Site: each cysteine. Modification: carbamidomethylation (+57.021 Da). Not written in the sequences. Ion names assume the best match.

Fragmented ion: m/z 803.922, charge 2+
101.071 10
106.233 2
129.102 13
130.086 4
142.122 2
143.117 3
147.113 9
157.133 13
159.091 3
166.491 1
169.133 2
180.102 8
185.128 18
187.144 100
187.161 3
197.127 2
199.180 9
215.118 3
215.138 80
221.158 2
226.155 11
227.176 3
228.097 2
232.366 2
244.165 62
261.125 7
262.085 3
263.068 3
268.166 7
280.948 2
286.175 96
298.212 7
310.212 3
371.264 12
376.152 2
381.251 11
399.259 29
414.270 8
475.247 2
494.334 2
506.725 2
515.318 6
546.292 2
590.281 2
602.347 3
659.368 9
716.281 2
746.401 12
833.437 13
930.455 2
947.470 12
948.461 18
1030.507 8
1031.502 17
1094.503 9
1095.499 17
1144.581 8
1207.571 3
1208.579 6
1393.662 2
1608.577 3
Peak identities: {"y1-H2O": 129.102, "y1-NH3": 130.086, "y1": 147.113, "IA-CO internal": 157.133, "IA internal": 185.128, "a2": 187.144, "b2-H2O": 197.127, "LI-CO internal": 199.180, "b2": 215.138, "y2-H2O": 226.155, "LI internal": 227.176, "y2": 244.165, "IM[Oxidation] internal": 261.125, "M[Oxidation]N[Deamidated] internal": 263.068, "b3-H2O": 268.166, "b3": 286.175, "IAL internal": 298.212, "a4": 371.264, "IM[Oxidation]N[Deamidated] internal": 376.152, "b4-H2O": 381.251, "b4": 399.259, "y4": 414.270, "b5-H2O": 494.334, "y5": 515.318, "y6": 602.347, "y8": 746.401, "y9": 833.437, "b9-H2O": 930.455, "b9": 948.461, "y11-CH4SO": 1031.502, "y11": 1095.499, "y12-CH4SO": 1144.581, "y12": 1208.579}
Putative peptide: TIALIM[Oxidation]N[Deamidated]SSGSTGLPK [0.99]
Modified residues: oxidation on M6 and deamidation on N7; Elemental formula: C68H119N17O25S; Intensity explained: 85%

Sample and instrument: Enzymatic digestion was performed using trypsin. Recorded with HCD fragmentation (instrument: Q Exactive).